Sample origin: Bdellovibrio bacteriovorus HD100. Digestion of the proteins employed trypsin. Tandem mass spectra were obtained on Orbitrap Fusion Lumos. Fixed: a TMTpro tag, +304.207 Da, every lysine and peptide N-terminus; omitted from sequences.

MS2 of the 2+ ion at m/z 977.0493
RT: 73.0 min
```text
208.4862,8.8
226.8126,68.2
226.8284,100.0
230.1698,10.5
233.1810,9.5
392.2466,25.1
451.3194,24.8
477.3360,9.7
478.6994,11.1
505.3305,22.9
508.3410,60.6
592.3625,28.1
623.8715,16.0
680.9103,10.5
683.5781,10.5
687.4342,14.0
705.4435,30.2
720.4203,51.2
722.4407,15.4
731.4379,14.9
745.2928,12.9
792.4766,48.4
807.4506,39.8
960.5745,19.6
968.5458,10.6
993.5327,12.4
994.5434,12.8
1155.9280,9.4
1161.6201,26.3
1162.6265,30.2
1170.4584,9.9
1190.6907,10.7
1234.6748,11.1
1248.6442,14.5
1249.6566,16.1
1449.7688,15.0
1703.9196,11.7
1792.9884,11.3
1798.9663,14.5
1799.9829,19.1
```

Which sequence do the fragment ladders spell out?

The 2+ precursor at m/z 977.0493 corresponds to a neutral mass of 1952.084 Da.

The y ions, taken from the C-terminus, build up from water plus a proton (19.018):
y1 451.3194: +432.3016 = K(+304.21)
y2 508.3410: +57.0216 = G
y4 720.4203: +212.0793 = a gap consistent with D + P
y5 807.4506: +87.0303 = S
y6 993.5327: +186.0821 = W
y8 1161.6201: +168.0874 = a gap consistent with A + P
y9 1248.6442: +87.0241 = S
MH+ - last y ion: 704.45 = an unresolved gap

b series (read from the N-terminus; start 1.007, a proton):
b1 392.2466: +391.2393 = S with the terminal +304.21
b2 505.3305: +113.0839 = L/I
b3 592.3625: +87.0320 = S
b4 705.4435: +113.0810 = L/I
b5 792.4766: +87.0331 = S
b7 960.5745: +168.0979 = a gap consistent with A + P

Combined: SLSLS[168.0979]WS[212.0793]GK. These steps give only the mass of each gap. L = Leu or Ile.

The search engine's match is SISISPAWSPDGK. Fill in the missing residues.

- PA: calculated 168.090, observed 168.0979
- PD: calculated 212.080, observed 212.0793
Whole peptide: calculated 1952.086 Da, measured 1952.084.

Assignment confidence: 99%
Peak identities:
y1	451.3194
y2	508.3410
y4	720.4203
y5	807.4506
y6	993.5327
y8	1161.6201
y9	1248.6442
b1	392.2466
b2	505.3305
b3	592.3625
b4	705.4435
b5	792.4766
b7	960.5745
b4-H2O	687.4342
a2	477.3360
y6 iso1	994.5434
y8 iso1	1162.6265
y9 iso1	1249.6566